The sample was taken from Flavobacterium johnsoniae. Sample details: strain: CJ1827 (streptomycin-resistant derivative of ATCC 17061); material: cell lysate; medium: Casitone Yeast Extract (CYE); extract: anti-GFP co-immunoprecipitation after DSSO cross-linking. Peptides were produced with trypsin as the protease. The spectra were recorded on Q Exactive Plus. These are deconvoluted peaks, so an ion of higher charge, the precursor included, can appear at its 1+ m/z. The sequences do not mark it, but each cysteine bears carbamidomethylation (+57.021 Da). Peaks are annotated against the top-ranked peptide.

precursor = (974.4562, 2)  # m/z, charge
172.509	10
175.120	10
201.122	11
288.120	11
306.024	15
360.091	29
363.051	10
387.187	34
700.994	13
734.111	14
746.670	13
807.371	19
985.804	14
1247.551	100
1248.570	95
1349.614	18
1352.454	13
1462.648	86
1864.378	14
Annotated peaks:
m/z 175.120: y1
m/z 807.371: y7
m/z 1247.551: y11
m/z 1462.648: y13
m/z 201.122: b2
m/z 387.187: b4
m/z 288.120: internal TAD
Likeliest peptide: VTADVNTPLDDNDNAAFR
Confidence: very likely
Other candidates: -
PTMs: none
Formula: C81H126N24O32
Error: +0.4 ppm
Matched intensity: 51%
Protein match: TonB-dependent siderophore receptor (Fjoh_2282, A5FHK9)
Species: Flavobacterium johnsoniae
Precursor neutral mass: 1946.898 Da